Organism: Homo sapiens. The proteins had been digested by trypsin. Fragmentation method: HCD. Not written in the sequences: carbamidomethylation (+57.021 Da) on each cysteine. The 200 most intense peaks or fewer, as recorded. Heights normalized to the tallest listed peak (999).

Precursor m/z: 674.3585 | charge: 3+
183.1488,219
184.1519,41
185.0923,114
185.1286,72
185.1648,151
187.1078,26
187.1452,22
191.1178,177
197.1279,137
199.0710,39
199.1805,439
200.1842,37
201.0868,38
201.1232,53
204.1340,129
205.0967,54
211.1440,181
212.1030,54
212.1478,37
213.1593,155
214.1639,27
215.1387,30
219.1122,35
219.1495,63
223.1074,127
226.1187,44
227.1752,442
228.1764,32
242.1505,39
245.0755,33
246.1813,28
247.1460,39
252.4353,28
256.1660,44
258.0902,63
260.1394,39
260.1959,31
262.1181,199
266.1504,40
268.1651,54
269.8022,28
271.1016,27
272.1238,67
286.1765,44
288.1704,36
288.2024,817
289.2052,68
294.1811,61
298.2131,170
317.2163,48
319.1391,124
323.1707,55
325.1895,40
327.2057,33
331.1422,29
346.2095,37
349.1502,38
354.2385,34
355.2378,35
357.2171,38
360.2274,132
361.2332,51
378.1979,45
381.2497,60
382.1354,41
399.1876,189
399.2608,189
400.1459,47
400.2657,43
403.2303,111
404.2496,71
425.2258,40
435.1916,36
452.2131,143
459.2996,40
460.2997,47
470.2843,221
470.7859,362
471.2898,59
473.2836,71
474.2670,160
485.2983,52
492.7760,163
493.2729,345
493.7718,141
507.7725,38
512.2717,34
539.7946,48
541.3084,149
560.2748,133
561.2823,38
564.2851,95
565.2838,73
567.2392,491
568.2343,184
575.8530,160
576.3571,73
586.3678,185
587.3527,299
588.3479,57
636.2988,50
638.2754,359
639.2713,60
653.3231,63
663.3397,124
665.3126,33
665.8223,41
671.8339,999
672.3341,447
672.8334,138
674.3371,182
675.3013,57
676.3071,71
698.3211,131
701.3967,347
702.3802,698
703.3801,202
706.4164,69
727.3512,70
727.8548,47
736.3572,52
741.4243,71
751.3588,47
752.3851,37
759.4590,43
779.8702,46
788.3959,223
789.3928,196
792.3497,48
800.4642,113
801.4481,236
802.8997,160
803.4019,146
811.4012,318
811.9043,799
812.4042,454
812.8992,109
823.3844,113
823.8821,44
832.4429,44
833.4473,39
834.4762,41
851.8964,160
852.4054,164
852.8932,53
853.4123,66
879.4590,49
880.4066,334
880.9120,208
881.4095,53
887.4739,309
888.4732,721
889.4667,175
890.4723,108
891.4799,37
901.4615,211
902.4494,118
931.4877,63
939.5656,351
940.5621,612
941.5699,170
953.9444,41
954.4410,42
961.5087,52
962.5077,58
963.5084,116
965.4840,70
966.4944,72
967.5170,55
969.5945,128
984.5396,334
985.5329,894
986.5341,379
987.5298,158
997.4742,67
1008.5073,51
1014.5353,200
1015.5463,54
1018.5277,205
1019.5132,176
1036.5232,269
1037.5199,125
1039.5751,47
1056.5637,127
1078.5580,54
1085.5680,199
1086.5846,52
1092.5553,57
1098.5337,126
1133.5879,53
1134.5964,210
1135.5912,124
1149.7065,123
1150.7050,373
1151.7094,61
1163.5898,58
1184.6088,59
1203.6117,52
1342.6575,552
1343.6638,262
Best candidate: ILATPPQEDAPSVDIAN[Deamidated]IR [firm]
Modifications: deamidation on N17 | Formula: C88H145N23O31 | Explained intensity: 39% | Cleavages seen: 12 of 18 | Order taken from the database: P5-D9, I18-R19
Peaks accounted for: 199.1805 a2, 200.1842 a2 iso1, 227.1752 b2, 228.1764 b2 iso1, 268.1651 int LAT-18, 286.1765 int LAT, 288.2024 y2, 289.2052 y2 iso1, 294.1811 y5^2, 298.2131 b3, 323.1707 int PPQ, 381.2497 b4-18, 399.1876 int PSVD, 399.2608 b4, 400.2657 b4 iso1, 403.2303 y3, 452.2131 int PPQE, 474.2670 y4, 493.2729 y9^2, 493.7718 y9^2 iso1, 512.2717 int PSVDI, 567.2392 int PPQED, 587.3527 y5, 638.2754 int PPQEDA, 702.3802 y6, 703.3801 y6 iso1, 801.4481 y7, 802.8997 y15-18^2, 803.4019 y15-18^2 iso1, 811.9043 y15^2, 812.4042 y15^2 iso1, 812.8992 y15^2 iso2, 888.4732 y8, 965.4840 b9, 966.4944 b9 iso1, 967.5170 y9-18, 985.5329 y9, 986.5341 y9 iso1, 987.5298 y9 iso2, 1018.5277 b10-18, 1019.5132 b10-17, 1036.5232 b10, 1037.5199 b10 iso1, 1056.5637 y10, 1133.5879 b11